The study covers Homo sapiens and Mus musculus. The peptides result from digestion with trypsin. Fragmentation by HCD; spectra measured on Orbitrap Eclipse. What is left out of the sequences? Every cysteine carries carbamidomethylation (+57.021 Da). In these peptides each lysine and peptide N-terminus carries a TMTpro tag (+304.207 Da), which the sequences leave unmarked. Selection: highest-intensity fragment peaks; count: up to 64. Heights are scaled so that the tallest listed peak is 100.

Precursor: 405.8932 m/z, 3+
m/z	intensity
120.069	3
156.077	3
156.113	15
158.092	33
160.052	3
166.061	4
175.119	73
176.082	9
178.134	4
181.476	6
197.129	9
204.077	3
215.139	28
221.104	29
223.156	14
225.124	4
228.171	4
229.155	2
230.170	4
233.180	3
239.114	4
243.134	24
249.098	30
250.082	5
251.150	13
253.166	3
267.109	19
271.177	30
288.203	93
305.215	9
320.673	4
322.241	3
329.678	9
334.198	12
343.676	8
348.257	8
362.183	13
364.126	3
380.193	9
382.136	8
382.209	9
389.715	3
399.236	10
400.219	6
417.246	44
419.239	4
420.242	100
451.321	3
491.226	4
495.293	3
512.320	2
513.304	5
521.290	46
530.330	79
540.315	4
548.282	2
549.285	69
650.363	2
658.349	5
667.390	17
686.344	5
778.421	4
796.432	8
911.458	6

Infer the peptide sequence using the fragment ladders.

The precursor's neutral mass is 1214.658 Da, given m/z 405.8932 and charge 3+.

In the y series, reading runs from the C-terminus and begins at water plus a proton (19.018):
y1 175.119: +156.101 = R
y2 288.203: +113.084 = L/I
y3 417.246: +129.043 = E
y4 530.330: +113.084 = L/I
y5 667.390: +137.060 = H
y6 796.432: +129.042 = E
Spacing between the final y ion and MH+: 419.23 = D with the terminal +304.21

b series, read from the N-terminus, beginning at a proton (1.007):
b1 420.242: +419.235 = D with the terminal +304.21
b2 549.285: +129.043 = E
b3 686.344: +137.059 = H

Match = DEHLELR, mass (calc.) = 1214.658 Da. The ladders do not distinguish L from I.

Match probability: 0.99
Fragment annotation: 175.12 (y1); 288.20 (y2); 417.25 (y3); 530.33 (y4); 667.39 (y5); 334.20 (y5++); 796.43 (y6); 420.24 (b1); 549.29 (b2); 686.34 (b3); 343.68 (b3++); 400.22 (b4++); 158.09 (y1-NH3); 271.18 (y2-NH3); 399.24 (y3-H2O); 512.32 (y4-H2O); 513.30 (y4-NH3); 650.36 (y5-NH3); 778.42 (y6-H2O); 389.72 (y6-H2O++); 658.35 (a3); 215.14 (int(LE-CO)); 223.16 (int(HL-CO)); 225.12 (int(LE-H2O)); 239.11 (int(EH-CO)); 243.13 (int(LE)); 249.10 (int(EH-H2O)); 251.15 (int(HL)); 267.11 (int(EH)); 362.18 (int(EHL-H2O)); 380.19 (int(EHL)); 305.22 (intact tag)